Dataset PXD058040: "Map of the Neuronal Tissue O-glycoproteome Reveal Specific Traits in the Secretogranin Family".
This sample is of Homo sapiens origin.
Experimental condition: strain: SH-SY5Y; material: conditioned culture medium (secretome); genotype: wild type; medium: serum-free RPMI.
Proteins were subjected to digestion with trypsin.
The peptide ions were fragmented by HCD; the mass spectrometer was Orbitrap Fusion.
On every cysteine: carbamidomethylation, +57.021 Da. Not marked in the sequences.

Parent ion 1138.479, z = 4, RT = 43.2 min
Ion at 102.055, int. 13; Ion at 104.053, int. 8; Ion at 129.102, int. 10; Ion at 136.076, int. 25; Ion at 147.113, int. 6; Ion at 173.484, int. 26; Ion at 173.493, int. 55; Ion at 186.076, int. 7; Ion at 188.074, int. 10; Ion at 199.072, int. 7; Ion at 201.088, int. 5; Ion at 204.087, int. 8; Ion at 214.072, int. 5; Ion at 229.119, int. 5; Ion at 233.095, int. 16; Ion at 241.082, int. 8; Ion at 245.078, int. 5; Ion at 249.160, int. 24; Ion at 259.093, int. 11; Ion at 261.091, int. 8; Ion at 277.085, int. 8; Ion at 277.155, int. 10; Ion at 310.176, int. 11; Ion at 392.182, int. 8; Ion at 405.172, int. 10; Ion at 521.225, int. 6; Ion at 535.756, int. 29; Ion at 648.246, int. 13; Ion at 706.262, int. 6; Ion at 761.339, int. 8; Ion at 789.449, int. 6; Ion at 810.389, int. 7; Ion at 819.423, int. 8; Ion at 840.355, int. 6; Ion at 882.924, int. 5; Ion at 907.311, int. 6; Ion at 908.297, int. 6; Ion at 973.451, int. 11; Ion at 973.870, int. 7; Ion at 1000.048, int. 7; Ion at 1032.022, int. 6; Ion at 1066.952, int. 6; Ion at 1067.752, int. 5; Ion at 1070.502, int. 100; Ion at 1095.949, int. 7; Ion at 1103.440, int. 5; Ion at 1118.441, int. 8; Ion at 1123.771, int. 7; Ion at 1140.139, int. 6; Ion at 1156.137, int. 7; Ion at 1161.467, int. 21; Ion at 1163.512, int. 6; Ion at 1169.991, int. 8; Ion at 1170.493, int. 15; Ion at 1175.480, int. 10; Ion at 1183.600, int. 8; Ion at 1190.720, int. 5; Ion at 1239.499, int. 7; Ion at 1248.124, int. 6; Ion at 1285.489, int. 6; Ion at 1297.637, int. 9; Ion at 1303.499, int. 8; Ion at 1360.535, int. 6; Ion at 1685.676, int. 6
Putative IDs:
1) YLDEGETDEDKM[+15.9949]EEYKDELEM[+15.9949]QQDEENLPYEEEIYK	90%
Intensity explained: 42%; Cleavages seen: 11 of 35; Protein: N(6)-adenosine-methyltransferase non-catalytic subunit METTL14 (METTL14, Q9HCE5); Location: 66-101; Neutral mass: 4549.887 Da; Stretches of unproven order: Y1-L2, G5-E18, L19-E20, M21-E26, N27-L28, E31-I34
Explained peaks: 102.06 imm(E), 104.05 imm(M), 129.10 y1-H2O, 136.08 imm(Y), 147.11 y1, 249.16 a2, 277.16 b2, 310.18 y2, 392.18 b3, 521.23 b4, 535.76 y8(2+), 761.34 int PYEEEI, 810.39 y6, 973.45 y7, 1070.50 y8, 1118.44 b18(2+), 1239.50 b20(2+), 1297.64 y10